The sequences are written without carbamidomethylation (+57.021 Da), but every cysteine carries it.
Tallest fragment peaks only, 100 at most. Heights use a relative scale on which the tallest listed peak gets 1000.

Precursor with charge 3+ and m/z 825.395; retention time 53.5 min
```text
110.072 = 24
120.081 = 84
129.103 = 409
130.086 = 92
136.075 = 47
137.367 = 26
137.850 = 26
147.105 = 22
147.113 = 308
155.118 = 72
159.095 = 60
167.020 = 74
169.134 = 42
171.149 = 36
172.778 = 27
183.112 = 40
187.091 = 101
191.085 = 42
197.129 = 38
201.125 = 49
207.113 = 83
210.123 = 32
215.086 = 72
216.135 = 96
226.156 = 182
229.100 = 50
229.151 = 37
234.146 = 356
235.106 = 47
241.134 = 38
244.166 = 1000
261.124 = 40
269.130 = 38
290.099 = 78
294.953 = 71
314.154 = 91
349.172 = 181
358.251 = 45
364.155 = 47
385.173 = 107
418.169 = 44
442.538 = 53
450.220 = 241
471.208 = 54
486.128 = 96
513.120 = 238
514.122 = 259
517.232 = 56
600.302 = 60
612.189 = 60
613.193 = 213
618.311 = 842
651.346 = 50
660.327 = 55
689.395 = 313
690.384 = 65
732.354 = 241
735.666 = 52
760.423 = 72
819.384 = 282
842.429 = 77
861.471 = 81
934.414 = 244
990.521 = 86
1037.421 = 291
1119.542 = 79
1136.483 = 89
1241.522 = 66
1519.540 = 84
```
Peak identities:
129.10 → y1-H2O
130.09 → y1-NH3
147.11 → y1
216.14 → y2-H2O
234.15 → y2
349.17 → y3
385.17 → int(PATD)
450.22 → y4
600.30 → y6-H2O
618.31 → y6
732.35 → y7
819.38 → y8
934.41 → y9
First choice: (+43.01)-EPIVLEGKCLVVCDSNPATDSK 0.90
Elemental formula: C103H172N28O38S2; Calculated mass: 2473.1829 Da; Intensity explained: 40%; Bonds covered: 8 of 21; From protein: Cerebellin-4 (CBLN4, Q9NTU7); Residues: 32-53; Residues the ladder does not order: E1-C13, P17-A18

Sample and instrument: Source species: Homo sapiens. Fragmentation by HCD.